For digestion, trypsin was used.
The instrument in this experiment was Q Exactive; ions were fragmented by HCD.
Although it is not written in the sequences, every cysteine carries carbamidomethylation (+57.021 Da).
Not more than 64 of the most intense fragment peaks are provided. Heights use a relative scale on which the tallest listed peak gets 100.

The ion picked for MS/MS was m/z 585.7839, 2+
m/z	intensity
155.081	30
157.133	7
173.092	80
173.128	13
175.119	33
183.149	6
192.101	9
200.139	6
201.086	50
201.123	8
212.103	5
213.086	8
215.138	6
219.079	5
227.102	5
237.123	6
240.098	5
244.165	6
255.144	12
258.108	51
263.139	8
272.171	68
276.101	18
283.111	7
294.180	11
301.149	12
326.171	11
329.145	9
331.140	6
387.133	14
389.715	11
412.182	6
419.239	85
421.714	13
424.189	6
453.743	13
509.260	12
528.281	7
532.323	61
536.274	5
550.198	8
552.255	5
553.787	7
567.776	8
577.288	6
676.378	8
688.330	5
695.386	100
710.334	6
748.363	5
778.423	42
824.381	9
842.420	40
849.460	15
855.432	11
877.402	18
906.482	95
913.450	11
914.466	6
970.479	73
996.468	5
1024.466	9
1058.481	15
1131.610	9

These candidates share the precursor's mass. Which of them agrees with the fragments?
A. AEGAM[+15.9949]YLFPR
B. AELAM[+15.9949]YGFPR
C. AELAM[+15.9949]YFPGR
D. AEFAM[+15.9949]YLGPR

AEGAM[+15.9949]YLFPR (A). Matched fragment ions of the b and y series: 12 for A, 6 for B, 4 for C and 5 for D.

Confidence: 0.99
Ion assignments: y1 at 175.119 | y2 at 272.171 | y3 at 419.239 | y4 at 532.323 | y5 at 695.386 | y6 at 842.420 | y6 2+ at 421.714 | y7 at 913.450 | y8 at 970.479 | b2 at 201.086 | b3 at 258.108 | b4 at 329.145 | y2-NH3 at 255.144 | y6-CH4SO at 778.423 | y6-CH4SO 2+ at 389.715 | y7-CH4SO at 849.460 | y8-CH4SO at 906.482 | b3-H2O at 240.098 | b5-CH4SO at 412.182 | b7-CH4SO at 688.330 | a2 at 173.092 | a4 at 301.149 | prec-CH4SO 2+ at 553.787 | internal AM[+15.9949] at 219.079 | internal GAM[+15.9949] at 276.101 | internal M[+15.9949]YL at 424.189
Looks chimeric with: DSIFREEFK (2+, m/z 585.79): y2 at 294.180 | b6 at 748.363 | y6 at 855.432 | b7 at 877.402 | b8 at 1024.466